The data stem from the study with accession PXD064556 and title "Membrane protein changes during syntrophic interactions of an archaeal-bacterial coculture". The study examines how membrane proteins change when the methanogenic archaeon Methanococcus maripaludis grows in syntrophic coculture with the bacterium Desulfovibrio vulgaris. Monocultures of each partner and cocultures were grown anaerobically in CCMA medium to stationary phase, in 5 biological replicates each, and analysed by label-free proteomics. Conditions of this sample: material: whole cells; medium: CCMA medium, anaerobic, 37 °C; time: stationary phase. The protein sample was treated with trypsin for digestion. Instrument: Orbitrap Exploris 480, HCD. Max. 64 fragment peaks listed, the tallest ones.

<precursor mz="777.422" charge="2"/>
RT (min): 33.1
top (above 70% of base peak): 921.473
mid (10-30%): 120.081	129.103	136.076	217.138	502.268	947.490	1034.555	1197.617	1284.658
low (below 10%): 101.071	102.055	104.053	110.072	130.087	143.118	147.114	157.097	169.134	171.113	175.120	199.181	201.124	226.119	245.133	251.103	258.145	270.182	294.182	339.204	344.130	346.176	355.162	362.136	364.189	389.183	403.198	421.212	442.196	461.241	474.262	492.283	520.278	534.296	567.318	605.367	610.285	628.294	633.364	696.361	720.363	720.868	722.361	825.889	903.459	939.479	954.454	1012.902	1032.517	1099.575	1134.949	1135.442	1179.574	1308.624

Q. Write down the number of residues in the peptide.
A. Length: 14 residues.

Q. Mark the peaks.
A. 101.071 (imm(Q)), 102.055 (imm(E)), 120.081 (imm(F)), 129.103 (a_2), 130.087 (y_1-NH3), 136.076 (imm(Y)), 143.118 (int. GL-CO), 147.114 (y_1), 157.097 (b_2), 171.113 (int. GL), 201.124 (int. LS), 226.119 (int. PQ), 251.103 (int. SY), 258.145 (int. GLS), 270.182 (b_3), 294.182 (y_2), 339.204 (b_4-H2O), 346.176 (int. LSY-H2O), 355.162 (int. PQE), 364.189 (int. LSY), 421.212 (int. GLSY), 442.196 (int. PQES), 461.241 (y_8++), 492.283 (a_5), 502.268 (b_5-H2O), 520.278 (b_5), 567.318 (y_5), 605.367 (a_6), 628.294 (int. PQESSV), 633.364 (b_6), 696.361 (y_6), 903.459 (y_8-H2O), 921.473 (y_8), 1034.555 (y_9), 1197.617 (y_10), 1284.658 (y_11)

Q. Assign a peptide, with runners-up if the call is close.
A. VGLSYLPQESSVFK
Posterior probability: 99%
Alternatives: -